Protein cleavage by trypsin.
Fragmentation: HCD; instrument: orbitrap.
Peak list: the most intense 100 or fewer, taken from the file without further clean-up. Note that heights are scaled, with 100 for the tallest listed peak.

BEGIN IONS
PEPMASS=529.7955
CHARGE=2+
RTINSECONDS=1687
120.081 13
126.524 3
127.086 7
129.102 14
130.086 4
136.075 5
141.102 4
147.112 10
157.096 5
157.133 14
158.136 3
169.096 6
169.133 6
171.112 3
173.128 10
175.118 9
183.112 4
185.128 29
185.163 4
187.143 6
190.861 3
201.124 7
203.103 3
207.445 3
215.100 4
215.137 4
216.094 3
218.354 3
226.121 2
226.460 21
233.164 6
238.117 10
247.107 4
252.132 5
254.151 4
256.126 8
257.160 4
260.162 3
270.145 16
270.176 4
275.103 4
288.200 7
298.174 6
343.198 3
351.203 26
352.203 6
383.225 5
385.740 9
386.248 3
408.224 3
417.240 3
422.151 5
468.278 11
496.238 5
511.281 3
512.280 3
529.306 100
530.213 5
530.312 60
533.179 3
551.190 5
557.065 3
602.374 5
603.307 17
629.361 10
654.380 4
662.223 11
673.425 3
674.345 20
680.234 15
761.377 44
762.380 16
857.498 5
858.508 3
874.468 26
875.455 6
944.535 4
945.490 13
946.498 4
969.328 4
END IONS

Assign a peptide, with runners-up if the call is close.
LALSAGEELR (secure, 99%)

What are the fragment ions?
a2 (157.133); a2 13C (158.136); y1 (175.118); b2 (185.128); y2 (288.200); internal ALSA (343.198); y3 (417.240); y5 (603.307); y6 (674.345); y7 (761.377); y7 13C (762.380); y8 (874.468); y9 (945.490); y9 13C (946.498)